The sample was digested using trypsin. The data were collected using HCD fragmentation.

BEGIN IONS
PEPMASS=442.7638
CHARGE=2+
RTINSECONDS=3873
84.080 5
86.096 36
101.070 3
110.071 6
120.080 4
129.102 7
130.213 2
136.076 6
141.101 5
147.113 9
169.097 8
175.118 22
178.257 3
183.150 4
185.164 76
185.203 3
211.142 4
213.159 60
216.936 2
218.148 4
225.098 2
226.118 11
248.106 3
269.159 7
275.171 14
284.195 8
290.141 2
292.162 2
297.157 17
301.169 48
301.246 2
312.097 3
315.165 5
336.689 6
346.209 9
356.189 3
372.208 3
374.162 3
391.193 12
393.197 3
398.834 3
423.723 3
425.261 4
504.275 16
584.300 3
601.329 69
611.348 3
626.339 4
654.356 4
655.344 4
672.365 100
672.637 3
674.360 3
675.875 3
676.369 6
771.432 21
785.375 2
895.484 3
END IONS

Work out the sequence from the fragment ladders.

Precursor neutral mass is 883.513 Da (m/z 442.7638, charge state 2+).

The y-ion series, read from the C-terminus, with a start of 19.018 (water plus a proton):
y1 175.118: +156.100 = R
y2 290.141: +115.023 = D
y3 391.193: +101.052 = T
y4 504.275: +113.082 = L/I
y5 601.329: +97.054 = P
y6 672.365: +71.036 = A
y7 771.432: +99.067 = V
Delta mass, final y ion to intact peptide (MH+): 113.09 = L/I

The b series is read from the N-terminus and starts from a proton (1.007):
b2 213.159: +212.152 = a gap that fits L/I + V (order open)
b3 284.195: +71.036 = A

The spectrum is assigned to IVAPLTDR, calculated mass 883.513 Da. The masses do not tell L from I, so that choice is not read from the ladders.

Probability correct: 99%
Ion assignments:
- imm L/I, 86.10
- AP-CO internal, 141.10
- AP internal, 169.10
- y1, 175.12
- PL-CO internal, 183.15
- a2, 185.16
- PL internal, 211.14
- b2, 213.16
- b3, 284.20
- y2, 290.14
- y5-H2O++, 292.16
- y5++, 301.17
- y6++, 336.69
- y3-NH3, 374.16
- y3, 391.19
- y4, 504.28
- y5-NH3, 584.30
- y5, 601.33
- y6-H2O, 654.36
- y6-NH3, 655.34
- y6, 672.37
- y7, 771.43